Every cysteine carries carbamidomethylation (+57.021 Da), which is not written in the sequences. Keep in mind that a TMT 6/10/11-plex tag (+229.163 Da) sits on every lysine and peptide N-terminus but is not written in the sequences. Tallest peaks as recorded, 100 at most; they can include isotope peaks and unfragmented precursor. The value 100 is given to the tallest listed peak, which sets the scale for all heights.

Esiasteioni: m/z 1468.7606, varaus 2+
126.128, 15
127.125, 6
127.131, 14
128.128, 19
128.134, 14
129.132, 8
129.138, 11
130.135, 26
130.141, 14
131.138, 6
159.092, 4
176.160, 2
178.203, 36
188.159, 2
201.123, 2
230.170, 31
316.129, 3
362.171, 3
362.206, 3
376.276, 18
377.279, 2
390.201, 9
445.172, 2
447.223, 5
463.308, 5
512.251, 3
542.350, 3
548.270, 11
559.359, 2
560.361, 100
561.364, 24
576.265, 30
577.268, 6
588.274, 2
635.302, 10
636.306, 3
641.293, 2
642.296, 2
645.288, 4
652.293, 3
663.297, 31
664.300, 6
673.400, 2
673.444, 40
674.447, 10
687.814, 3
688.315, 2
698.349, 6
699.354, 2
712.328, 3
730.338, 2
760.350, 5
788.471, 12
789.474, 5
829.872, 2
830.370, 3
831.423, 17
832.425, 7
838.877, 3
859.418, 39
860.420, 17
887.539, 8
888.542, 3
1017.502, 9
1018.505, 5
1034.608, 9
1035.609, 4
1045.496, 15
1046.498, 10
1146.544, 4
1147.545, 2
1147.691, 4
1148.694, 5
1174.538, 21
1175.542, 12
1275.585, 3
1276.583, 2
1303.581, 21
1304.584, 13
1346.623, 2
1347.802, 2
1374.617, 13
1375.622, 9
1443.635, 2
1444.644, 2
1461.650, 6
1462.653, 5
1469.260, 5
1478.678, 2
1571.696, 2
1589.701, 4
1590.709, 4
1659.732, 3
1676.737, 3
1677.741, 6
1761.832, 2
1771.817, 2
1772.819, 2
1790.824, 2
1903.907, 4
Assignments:
560.361: y_3
673.444: y_4
859.418: b_6
230.170: cleaved tag
663.297: b_4
576.265: b_3
130.135: reporter
561.364: y_3 M+1
1174.538: b_8
1303.581: b_9
128.128: reporter
376.276: y_1
831.423: a_6
860.420: b_6 M+1
1045.496: b_7
126.128: reporter
128.134: reporter
127.131: reporter
130.141: reporter
1374.617: b_10
1304.584: b_9 M+1
788.471: y_5
1175.542: b_8 M+1
129.138: reporter
548.270: a_3
1046.498: b_7 M+1
674.447: y_4 M+1
635.302: a_4
1034.608: y_7
390.201: b_1
1375.622: b_10 M+1
1017.502: a_7
129.132: reporter
887.539: y_6
832.425: a_6 M+1
664.300: b_4 M+1
127.125: reporter
577.268: b_3 M+1
1461.650: b_11
131.138: reporter
1677.741: b_13 M+1
447.223: b_2
789.474: y_5 M+1
1018.505: a_7 M+1
463.308: y_2
760.350: b_5
1148.694: y_8 M+1
1462.653: b_11 M+1
645.288: b_4-18
1147.691: y_8
1589.701: b_12
1035.609: y_7 M+1
159.092: Imm-W
1590.709: b_12 M+1
1146.544: a_8
512.251: internal PVWE
362.206: a_1
888.542: y_6 M+1
362.171: internal FVD
1676.737: b_13
712.328: internal PVWEEA
1275.585: a_9
316.129: internal WE
636.306: a_4 M+1
542.350: y_3-18
1772.819: b_14-18 M+1
1276.583: a_9 M+1
1147.545: a_8 M+1
1346.623: a_10
1444.644: b_11-18 M+1
1571.696: b_12-18
377.279: y_1 M+1
641.293: internal PVWEE
201.123: internal SL
1347.802: y_10
1443.635: b_11-18
445.172: internal WEE
1771.817: b_14-18
Matches:
  CGESPVWEEASQSLLFVDIPSK, high, 99%
PTMs: only the fixed ones | Calculated monoisotopic mass: 2935.5043 Da | Precursor error: +0.8 ppm | Matched intensity: 90% | Bond coverage: 21 of 21 | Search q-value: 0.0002 | Taxon: Mus musculus

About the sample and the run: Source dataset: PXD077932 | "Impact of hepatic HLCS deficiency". The material is from Mus musculus. The sample: run type: fraction series; material: liver; genotype: Hlcs floxed; time: 24 h fasted; tmt mix: eGFP-injected control and iCre-injected Hlcs liver knockout; fraction: 4. Digested with trypsin. For these measurements the instrument was Orbitrap Fusion Lumos and fragmentation was done by HCD.